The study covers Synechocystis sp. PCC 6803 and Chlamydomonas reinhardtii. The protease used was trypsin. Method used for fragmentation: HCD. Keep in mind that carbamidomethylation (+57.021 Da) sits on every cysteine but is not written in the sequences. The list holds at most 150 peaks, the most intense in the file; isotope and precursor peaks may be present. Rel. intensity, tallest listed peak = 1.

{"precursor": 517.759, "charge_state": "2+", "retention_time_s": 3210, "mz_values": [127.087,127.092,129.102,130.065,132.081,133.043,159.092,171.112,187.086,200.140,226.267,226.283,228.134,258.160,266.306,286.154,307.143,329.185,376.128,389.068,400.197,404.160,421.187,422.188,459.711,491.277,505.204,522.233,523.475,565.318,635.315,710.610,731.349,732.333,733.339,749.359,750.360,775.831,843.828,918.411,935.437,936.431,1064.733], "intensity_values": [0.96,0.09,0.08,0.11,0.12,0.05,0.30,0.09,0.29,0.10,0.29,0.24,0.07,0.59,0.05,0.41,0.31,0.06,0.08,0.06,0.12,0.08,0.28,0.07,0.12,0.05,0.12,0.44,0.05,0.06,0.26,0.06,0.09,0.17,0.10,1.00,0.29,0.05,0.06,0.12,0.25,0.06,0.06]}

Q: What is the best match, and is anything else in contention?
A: {"VWNLTNCK": "near certain"}

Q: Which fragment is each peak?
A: 749.359 (y6) | 258.160 (a2) | 522.233 (y4) | 286.154 (b2) | 307.143 (y2) | 159.092 (Imm-W) | 750.360 (y6 isotope) | 421.187 (y3) | 635.315 (y5) | 935.437 (y7) | 732.333 (y6-NH3) | 505.204 (y4-NH3) | 400.197 (b3) | 918.411 (y7-NH3) | 459.711 (y7-NH3^2+) | 733.339 (y6-NH3 isotope) | 200.140 (internal NL-CO) | 731.349 (y6-H2O) | 376.128 (internal TNC) | 404.160 (y3-NH3) | 129.102 (y1-H2O) | 422.188 (y3 isotope) | 228.134 (internal NL) | 133.043 (Imm-C(cam))

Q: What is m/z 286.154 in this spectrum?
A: The ion b2 gives the peak at m/z 286.154; it corresponds to the first 2 residues (VW), charge 1+.

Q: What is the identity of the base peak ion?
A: That peak, m/z 749.359, is y6: the last 6 residues (NLTNCK), charge 1+.

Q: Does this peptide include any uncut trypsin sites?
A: None were missed.